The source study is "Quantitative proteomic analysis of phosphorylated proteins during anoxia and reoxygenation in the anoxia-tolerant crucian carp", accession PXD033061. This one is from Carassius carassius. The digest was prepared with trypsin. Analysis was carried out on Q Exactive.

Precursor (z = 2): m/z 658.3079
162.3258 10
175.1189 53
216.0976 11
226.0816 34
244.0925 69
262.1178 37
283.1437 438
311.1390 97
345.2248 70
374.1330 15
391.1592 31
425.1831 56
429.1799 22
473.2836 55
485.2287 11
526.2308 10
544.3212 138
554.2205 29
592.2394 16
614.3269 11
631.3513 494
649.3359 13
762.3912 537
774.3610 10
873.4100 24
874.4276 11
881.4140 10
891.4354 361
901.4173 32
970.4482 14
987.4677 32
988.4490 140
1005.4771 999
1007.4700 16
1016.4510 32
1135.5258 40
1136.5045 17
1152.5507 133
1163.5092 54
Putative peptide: YFNEMSAQGLR, near certain, 99%
Modified residues: none; Calculated mass: 1314.6027 Da; Error: -1.1 ppm; Share of listed intensity explained: 93%; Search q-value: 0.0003; Residues whose order the peaks leave open: G9-L10
What each peak is: y1 (175.1189) | y3 (345.2248) | y4 (473.2836) | y5 (544.3212) | y6 (631.3513) | y7 (762.3912) | y8 (891.4354) | y9 (1005.4771) | y10 (1152.5507) | b2 (311.1390) | b3 (425.1831) | b4 (554.2205) | y6-NH3 (614.3269) | y9-H2O (987.4677) | y9-NH3 (988.4490) | y10-NH3 (1135.5258) | a2 (283.1437) | a4 (526.2308) | internal NE-CO (216.0976) | internal NE-H2O (226.0816) | internal NE (244.0925) | internal FN (262.1178) | internal FNE (391.1592)